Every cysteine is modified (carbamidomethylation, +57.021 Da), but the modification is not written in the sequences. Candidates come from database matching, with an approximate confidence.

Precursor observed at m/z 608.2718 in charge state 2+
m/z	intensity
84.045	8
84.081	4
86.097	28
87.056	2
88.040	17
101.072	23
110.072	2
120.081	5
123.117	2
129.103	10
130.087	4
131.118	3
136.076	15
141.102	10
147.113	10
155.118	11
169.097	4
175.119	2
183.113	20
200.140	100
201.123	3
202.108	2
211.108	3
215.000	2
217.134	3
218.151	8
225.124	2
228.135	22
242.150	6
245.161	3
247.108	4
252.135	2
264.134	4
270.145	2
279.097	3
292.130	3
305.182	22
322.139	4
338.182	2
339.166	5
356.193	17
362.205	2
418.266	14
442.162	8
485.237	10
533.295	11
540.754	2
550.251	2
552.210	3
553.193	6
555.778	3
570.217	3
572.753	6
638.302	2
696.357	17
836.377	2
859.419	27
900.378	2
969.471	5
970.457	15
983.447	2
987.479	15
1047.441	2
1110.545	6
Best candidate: APFDM[+15.9949]FEGGTK 0.90
Modifications: oxidation on M5 | Calculated monoisotopic mass: 1214.5278 Da | Precursor error: +1.0 ppm | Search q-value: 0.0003 | Protein: Heat shock protein 90 (HSP2, D7FJU9) | Measured neutral mass: 1214.529 Da | Order not shown by the fragments: D4-E7, G9-T10
Identified fragments: y1 = 147.113 | y3 = 305.182 | y4 = 362.205 | y8 = 900.378 | y9 = 1047.441 | y10++ = 572.753 | b2 = 169.097 | y1-H2O = 129.103 | y1-NH3 = 130.087 | y8-CH4SO = 836.377 | y9-CH4SO = 983.447 | y10-CH4SO++ = 540.754 | a2 = 141.102 | Imm-E-H2O = 84.045 | Imm-K-NH3 = 84.081 | Imm-D = 88.040 | Imm-F = 120.081

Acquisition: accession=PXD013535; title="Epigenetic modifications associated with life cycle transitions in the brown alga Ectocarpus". Taxonomy: Ectocarpus siliculosus. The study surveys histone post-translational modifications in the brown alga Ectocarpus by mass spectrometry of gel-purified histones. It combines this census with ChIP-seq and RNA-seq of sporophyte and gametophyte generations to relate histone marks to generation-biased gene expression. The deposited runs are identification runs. Proteolysis: trypsin. Recorded with HCD fragmentation (instrument: Q Exactive HF-X).